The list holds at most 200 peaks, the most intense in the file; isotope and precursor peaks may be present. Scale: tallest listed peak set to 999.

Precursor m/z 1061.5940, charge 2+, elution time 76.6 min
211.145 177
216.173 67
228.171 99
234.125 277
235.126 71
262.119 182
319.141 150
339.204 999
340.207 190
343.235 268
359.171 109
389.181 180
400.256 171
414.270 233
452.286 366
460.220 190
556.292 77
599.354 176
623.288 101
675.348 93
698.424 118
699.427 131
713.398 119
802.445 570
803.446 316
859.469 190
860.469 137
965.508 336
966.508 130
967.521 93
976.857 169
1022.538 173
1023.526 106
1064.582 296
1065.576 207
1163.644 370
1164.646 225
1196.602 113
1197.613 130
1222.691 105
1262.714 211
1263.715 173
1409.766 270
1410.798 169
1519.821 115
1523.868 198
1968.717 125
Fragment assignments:
y3 +PVK 343.235
y4 +A 414.270
y7 +PYQ 802.445
y8 +Y 965.508
y9 +V 1064.582
y10 +V 1163.644
y11 +V 1262.714
b2 +(+57.02)-GF 262.119
b3 +P 359.171
b6 +LQL 713.398
y2-H2O 228.171
a2 234.125
int(PL) 211.145
int(PLQ) 339.204
int(PYQ) 389.181
int(PLQL) 452.286
int(PYQA) 460.220
int(PLQLF) 599.354
int(PLQLFV) 698.424
a2 M+1 235.126
int(PLQ) M+1 340.207
y7 M+1 803.446
y8 M+1 966.508
y9 M+1 1065.576
y10 M+1 1164.646
y11 M+1 1263.715
Peptide call: (+57.02)-GFPLQLFVVVYPYQAPVK
Chance of being right: 70%
Other possibilities: n/a
Measured neutral mass: 2121.173 Da

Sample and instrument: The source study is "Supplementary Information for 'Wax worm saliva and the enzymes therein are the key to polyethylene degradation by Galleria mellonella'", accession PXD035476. The sample originates from Galleria mellonella. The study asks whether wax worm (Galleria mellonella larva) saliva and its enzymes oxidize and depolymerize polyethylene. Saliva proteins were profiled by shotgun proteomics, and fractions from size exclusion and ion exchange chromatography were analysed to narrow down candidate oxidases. Sample conditions: material: saliva; time: larva; medium: beeswax. For digestion, trypsin was used. The mass spectrometer was Q Exactive HF.